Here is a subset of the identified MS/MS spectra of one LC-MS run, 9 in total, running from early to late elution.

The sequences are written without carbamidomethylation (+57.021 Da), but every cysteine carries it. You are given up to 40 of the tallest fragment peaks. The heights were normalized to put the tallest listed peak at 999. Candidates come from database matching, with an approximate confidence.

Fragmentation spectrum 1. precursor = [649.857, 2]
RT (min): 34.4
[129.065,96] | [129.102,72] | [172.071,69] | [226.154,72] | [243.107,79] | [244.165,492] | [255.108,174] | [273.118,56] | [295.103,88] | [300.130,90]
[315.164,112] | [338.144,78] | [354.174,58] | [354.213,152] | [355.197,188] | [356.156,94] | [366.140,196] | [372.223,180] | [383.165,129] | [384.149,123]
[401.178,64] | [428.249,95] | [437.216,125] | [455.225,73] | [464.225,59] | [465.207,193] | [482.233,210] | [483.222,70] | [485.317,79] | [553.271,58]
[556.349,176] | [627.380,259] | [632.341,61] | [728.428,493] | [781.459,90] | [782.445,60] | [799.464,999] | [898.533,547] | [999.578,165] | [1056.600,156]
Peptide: GANGTVATAAIQPK - confident, 99%
Calculated mass: 1297.6990 Da
Source protein: SH3 domain-containing kinase-binding protein 1 (SH3KBP1, Q96B97)
Organism: Homo sapiens
Precursor neutral mass: 1297.699 Da
Ion assignments: [(244.165, "y2"), (372.223, "y3"), (556.349, "y5"), (627.380, "y6"), (728.428, "y7"), (799.464, "y8"), (898.533, "y9"), (999.578, "y10"), (1056.600, "y11"), (129.065, "b2"), (243.107, "b3"), (300.130, "b4"), (401.178, "b5"), (129.102, "y1-H2O"), (226.154, "y2-H2O"), (354.213, "y3-H2O"), (355.197, "y3-NH3"), (781.459, "y8-H2O"), (782.445, "y8-NH3"), (383.165, "b5-H2O"), (384.149, "b5-NH3"), (482.233, "b6-H2O"), (483.222, "b6-NH3"), (553.271, "b7-H2O"), (172.071, "internal NG"), (255.108, "internal NGT-H2O"), (273.118, "internal NGT"), (315.164, "internal ATAA")]

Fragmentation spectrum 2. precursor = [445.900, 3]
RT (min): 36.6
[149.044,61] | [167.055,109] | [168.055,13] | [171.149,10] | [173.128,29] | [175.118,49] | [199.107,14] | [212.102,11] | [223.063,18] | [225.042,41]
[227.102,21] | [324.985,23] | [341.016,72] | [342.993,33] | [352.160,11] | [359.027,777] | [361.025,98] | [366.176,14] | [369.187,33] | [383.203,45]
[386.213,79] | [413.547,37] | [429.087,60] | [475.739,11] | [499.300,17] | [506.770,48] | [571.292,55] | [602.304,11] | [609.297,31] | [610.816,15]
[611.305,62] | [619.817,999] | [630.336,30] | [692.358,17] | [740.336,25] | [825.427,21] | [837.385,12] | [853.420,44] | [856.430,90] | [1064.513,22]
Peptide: PPERPEMLPNR - confident, 99%
Calculated mass: 1334.6765 Da
Source protein: SH3 domain-containing kinase-binding protein 1 (SH3KBP1, Q96B97)
Organism: Homo sapiens
Precursor neutral mass: 1334.678 Da
Ion assignments: [(175.118, "y1"), (386.213, "y3"), (499.300, "y4"), (630.336, "y5"), (856.430, "y7"), (506.770, "y8(2+)"), (571.292, "y9(2+)"), (619.817, "y10(2+)"), (413.547, "y10(3+)"), (837.385, "b7"), (475.739, "b8(2+)"), (369.187, "y3-NH3"), (610.816, "y10-H2O(2+)"), (611.305, "y10-NH3(2+)"), (199.107, "internal PE-CO"), (212.102, "internal PN"), (227.102, "internal PE"), (383.203, "internal PER"), (609.297, "internal PERPE"), (740.336, "internal PERPEM")]

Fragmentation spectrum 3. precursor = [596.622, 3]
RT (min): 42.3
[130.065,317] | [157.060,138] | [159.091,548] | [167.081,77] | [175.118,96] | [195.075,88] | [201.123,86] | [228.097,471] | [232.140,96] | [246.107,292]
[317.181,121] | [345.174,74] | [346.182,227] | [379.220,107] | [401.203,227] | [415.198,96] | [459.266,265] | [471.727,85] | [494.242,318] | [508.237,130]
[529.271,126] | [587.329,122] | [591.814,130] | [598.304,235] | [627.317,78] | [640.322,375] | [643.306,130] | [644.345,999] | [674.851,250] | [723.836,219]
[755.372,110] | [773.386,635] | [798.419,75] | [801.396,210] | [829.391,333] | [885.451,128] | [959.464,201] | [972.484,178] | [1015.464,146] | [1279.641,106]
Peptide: RKEDGGWWEGQINGR - confident, 99%
Calculated mass: 1786.8499 Da
Source protein: SH3 domain-containing kinase-binding protein 1 (SH3KBP1, Q96B97)
Organism: Homo sapiens
Precursor neutral mass: 1786.844 Da
Ion assignments: [(175.118, "y1"), (232.140, "y2"), (346.182, "y3"), (459.266, "y4"), (587.329, "y5"), (644.345, "y6"), (773.386, "y7"), (959.464, "y8"), (529.271, "b4"), (643.306, "b6"), (829.391, "b7"), (415.198, "b7(2+)"), (1015.464, "b8"), (508.237, "b8(2+)"), (627.317, "y6-NH3"), (755.372, "y7-H2O"), (471.727, "y8-NH3(2+)"), (801.396, "a7"), (159.091, "immonium W")]

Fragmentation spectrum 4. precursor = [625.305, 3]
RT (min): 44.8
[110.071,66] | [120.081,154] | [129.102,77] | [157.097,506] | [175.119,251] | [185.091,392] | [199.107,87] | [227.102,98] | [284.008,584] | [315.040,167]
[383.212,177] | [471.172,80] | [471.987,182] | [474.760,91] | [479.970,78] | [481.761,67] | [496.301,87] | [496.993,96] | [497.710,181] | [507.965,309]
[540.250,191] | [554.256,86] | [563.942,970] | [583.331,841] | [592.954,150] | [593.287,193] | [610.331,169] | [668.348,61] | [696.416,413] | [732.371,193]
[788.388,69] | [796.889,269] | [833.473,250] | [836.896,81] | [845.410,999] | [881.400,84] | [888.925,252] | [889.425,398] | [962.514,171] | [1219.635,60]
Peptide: PSPEEDKEEHISLAHR - confident, 99%
Calculated mass: 1872.8966 Da
Source protein: SH3 domain-containing kinase-binding protein 1 (SH3KBP1, Q96B97)
Organism: Homo sapiens
Precursor neutral mass: 1872.893 Da
Ion assignments: [(175.119, "y1"), (383.212, "y3"), (496.301, "y4"), (583.331, "y5"), (696.416, "y6"), (833.473, "y7"), (962.514, "y8"), (481.761, "y8(2+)"), (610.331, "y10(2+)"), (732.371, "y12(2+)"), (796.889, "y13(2+)"), (845.410, "y14(2+)"), (563.942, "y14(3+)"), (888.925, "y15(2+)"), (592.954, "y15(3+)"), (185.091, "b2"), (836.896, "y14-NH3(2+)"), (157.097, "a2"), (199.107, "internal PE-CO"), (227.102, "internal PE"), (471.172, "internal PEED"), (110.071, "immonium H"), (593.287, "y15(3+) isotope"), (889.425, "y15(2+) isotope")]

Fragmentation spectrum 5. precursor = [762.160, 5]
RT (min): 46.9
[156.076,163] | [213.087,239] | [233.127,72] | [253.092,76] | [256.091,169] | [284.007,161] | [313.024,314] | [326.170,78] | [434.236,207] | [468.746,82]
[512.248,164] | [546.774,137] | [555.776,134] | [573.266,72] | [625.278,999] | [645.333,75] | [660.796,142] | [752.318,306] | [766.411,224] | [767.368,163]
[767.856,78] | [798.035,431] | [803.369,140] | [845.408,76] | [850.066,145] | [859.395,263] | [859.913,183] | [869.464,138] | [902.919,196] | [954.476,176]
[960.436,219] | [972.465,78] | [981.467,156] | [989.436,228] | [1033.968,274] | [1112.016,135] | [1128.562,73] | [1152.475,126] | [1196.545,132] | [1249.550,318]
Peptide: RPPSQSLTSSSLSSPDIFDSPSPEEDKEEHISLAH - probable, 90%
Calculated mass: 3805.7919 Da
Source protein: SH3 domain-containing kinase-binding protein 1 (SH3KBP1, Q96B97)
Organism: Homo sapiens
Precursor neutral mass: 3805.764 Da
Ion assignments: [(156.076, "y1"), (767.368, "y13(2+)"), (859.395, "y15(2+)"), (573.266, "y15(3+)"), (902.919, "y16(2+)"), (960.436, "y17(2+)"), (1033.968, "y18(2+)"), (1196.545, "y21(2+)"), (798.035, "y21(3+)"), (766.411, "b7"), (434.236, "b8(2+)"), (1128.562, "b11"), (468.746, "b9-H2O(2+)"), (555.776, "b11-H2O(2+)"), (326.170, "internal PDI")]

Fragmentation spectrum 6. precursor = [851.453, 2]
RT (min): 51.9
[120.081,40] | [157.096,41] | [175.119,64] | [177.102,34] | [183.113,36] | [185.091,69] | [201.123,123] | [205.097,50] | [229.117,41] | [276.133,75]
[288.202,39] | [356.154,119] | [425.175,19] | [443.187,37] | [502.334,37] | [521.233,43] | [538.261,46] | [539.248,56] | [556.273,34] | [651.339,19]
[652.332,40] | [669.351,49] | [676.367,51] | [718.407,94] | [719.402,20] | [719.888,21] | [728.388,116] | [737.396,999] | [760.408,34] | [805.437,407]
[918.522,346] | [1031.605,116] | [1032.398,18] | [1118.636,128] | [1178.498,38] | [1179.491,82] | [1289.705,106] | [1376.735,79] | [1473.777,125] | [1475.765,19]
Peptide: EVPSGNSLLSSETILR - confident, 99%
Calculated mass: 1700.8945 Da
Source protein: SH3 domain-containing kinase-binding protein 1 (SH3KBP1, Q96B97)
Organism: Homo sapiens
Precursor neutral mass: 1700.891 Da
Ion assignments: [(175.119, "y1"), (288.202, "y2"), (502.334, "y4"), (718.407, "y6"), (805.437, "y7"), (918.522, "y8"), (1031.605, "y9"), (1118.636, "y10"), (1289.705, "y12"), (1376.735, "y13"), (1473.777, "y14"), (737.396, "y14(2+)"), (229.117, "b2"), (728.388, "y14-H2O(2+)"), (201.123, "a2"), (157.096, "internal PS-CO"), (185.091, "internal PS"), (356.154, "internal PSGN"), (443.187, "internal PSGNS"), (556.273, "internal PSGNSL")]

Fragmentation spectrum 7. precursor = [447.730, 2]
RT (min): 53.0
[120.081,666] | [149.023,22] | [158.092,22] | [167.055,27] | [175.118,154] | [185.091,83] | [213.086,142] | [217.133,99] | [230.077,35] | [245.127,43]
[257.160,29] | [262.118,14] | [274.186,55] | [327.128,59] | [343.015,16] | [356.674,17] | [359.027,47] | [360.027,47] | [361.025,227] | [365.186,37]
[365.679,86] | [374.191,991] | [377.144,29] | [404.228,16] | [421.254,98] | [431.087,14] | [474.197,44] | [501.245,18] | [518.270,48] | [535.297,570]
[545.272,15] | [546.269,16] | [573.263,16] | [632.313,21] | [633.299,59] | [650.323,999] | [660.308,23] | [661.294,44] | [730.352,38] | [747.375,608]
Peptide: FPDNFVR - probable, 90%
Calculated mass: 893.4396 Da
Source protein: SH3 domain-containing kinase-binding protein 1 (SH3KBP1, Q96B97)
Organism: Homo sapiens
Precursor neutral mass: 893.445 Da
Ion assignments: [(175.118, "y1"), (274.186, "y2"), (421.254, "y3"), (535.297, "y4"), (650.323, "y5"), (747.375, "y6"), (374.191, "y6(2+)"), (245.127, "b2"), (474.197, "b4"), (158.092, "y1-NH3"), (257.160, "y2-NH3"), (404.228, "y3-NH3"), (518.270, "y4-NH3"), (632.313, "y5-H2O"), (633.299, "y5-NH3"), (730.352, "y6-NH3"), (365.186, "y6-H2O(2+)"), (365.679, "y6-NH3(2+)"), (217.133, "a2"), (185.091, "internal PD-CO"), (213.086, "internal PD"), (230.077, "internal DN"), (262.118, "internal NF"), (327.128, "internal PDN"), (377.144, "internal DNF"), (573.263, "internal PDNFV"), (120.081, "immonium F")]

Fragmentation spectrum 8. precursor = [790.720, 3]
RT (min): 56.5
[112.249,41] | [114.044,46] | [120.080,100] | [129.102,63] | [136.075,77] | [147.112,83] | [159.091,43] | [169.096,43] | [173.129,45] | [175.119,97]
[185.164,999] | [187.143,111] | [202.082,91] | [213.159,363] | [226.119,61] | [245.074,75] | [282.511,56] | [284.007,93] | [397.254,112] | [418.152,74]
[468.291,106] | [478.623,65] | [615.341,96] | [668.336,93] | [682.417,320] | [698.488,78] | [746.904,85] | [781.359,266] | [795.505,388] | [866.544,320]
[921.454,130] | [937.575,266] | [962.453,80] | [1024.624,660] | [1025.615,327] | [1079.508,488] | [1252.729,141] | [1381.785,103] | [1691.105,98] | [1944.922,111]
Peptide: VINSDTDDEEEVSAALTLAHLK - probable, 90%
Calculated mass: 2369.1598 Da
Source protein: Mediator of DNA damage checkpoint protein 1 (MDC1, Q14676)
Organism: Homo sapiens
Precursor neutral mass: 2369.138 Da
Ion assignments: [(147.112, "y1"), (397.254, "y3"), (468.291, "y4"), (682.417, "y6"), (795.505, "y7"), (866.544, "y8"), (937.575, "y9"), (1024.624, "y10"), (1252.729, "y12"), (921.454, "y17(2+)"), (1079.508, "y20(2+)"), (213.159, "b2"), (129.102, "y1-H2O"), (746.904, "y14-H2O(2+)"), (185.164, "a2"), (202.082, "internal NS"), (245.074, "internal DE"), (418.152, "internal NSDT")]

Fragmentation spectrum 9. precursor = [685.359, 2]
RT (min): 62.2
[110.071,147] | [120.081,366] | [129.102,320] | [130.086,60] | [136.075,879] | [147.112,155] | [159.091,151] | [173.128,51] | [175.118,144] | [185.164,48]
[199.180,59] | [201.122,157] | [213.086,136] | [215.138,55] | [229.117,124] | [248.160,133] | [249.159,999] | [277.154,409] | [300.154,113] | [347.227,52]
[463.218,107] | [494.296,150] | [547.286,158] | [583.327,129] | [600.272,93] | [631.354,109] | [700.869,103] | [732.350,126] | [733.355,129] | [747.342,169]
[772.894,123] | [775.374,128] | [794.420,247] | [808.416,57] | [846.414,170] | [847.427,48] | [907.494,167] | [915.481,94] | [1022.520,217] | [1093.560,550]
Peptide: YLADLYHFVTK - confident, 99%
Calculated mass: 1368.7078 Da
Precursor neutral mass: 1368.703 Da
Ion assignments: [(147.112, "y1"), (248.160, "y2"), (347.227, "y3"), (494.296, "y4"), (631.354, "y5"), (794.420, "y6"), (907.494, "y7"), (1022.520, "y8"), (1093.560, "y9"), (547.286, "y9(2+)"), (277.154, "b2"), (463.218, "b4"), (129.102, "y1-H2O"), (130.086, "y1-NH3"), (249.159, "a2"), (173.128, "internal VT-CO"), (201.122, "internal VT"), (229.117, "internal DL"), (300.154, "internal LAD"), (110.071, "immonium H"), (120.081, "immonium F"), (136.075, "immonium Y")]

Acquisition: The specimen is from Homo sapiens. Ion dissociation was performed by HCD.